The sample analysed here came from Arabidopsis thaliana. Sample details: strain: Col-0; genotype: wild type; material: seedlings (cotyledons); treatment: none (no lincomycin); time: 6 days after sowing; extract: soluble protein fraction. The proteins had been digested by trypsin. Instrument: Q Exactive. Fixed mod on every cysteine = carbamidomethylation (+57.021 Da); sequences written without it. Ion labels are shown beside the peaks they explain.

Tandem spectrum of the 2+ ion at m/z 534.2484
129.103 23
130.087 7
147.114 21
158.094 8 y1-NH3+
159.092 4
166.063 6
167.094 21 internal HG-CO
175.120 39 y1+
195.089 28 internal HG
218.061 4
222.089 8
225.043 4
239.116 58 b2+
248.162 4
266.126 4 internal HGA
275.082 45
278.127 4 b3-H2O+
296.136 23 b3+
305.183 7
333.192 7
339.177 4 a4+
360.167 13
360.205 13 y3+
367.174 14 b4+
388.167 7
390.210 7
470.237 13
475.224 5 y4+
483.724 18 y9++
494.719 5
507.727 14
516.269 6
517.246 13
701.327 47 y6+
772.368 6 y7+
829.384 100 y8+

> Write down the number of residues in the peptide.
Residues: 10.

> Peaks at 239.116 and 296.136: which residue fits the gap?
Gap of 57.020 observed, consistent with residue mass 57.021 for glycine (G).

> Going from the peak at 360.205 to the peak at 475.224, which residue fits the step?
Measured gap 115.019 versus residue mass 115.027: a match to aspartate (D).

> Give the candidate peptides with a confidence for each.
THGAPEDANR - 99%

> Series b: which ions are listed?
b2, b3 and b4.

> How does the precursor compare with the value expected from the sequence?
That is an error of +2.9 ppm, since the calculated m/z is 534.2469.

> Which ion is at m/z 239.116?
m/z 239.116 is labelled b2+, which refers to the first 2 residues (TH), charge 1+.

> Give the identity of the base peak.
m/z 829.384 is identified as y8+, representing the last 8 residues (GAPEDANR), charge 1+.